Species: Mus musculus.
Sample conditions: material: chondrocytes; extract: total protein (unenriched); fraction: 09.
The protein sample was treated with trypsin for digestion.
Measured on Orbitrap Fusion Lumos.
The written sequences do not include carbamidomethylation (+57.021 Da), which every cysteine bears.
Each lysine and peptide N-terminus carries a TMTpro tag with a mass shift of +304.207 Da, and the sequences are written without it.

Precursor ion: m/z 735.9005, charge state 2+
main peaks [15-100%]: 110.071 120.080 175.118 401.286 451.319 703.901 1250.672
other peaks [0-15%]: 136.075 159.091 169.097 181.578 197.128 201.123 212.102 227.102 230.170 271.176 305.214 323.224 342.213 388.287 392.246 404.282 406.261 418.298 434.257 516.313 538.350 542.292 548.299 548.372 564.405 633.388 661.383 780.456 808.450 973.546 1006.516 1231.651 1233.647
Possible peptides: {"ENLFM(+15.99)DLLR": "secure"}
Mods: oxidation on M5
Chemical formula: C59[13C]7H108N14[15N]2O19S
Calculated mass: 1469.7873 Da
Precursor error: -0.6 ppm
Cleavages seen: 7 of 8
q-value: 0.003
Protein match: MKIAA0225 protein (Nup205, Q6ZQG1)
Taxon: Mus musculus
Identified fragments:
m/z 120.080: imm F
m/z 703.901: parent-CH4SO 2+
m/z 401.286: y3
m/z 175.118: y1
m/z 305.214: intact tag
m/z 661.383: b3
m/z 548.299: b2
m/z 780.456: a4
m/z 973.546: y8-CH4SO
m/z 1006.516: b6-CH4SO
m/z 434.257: b1
m/z 406.261: a1
m/z 633.388: a3
m/z 516.313: y4
m/z 808.450: b4
m/z 271.176: y2-NH3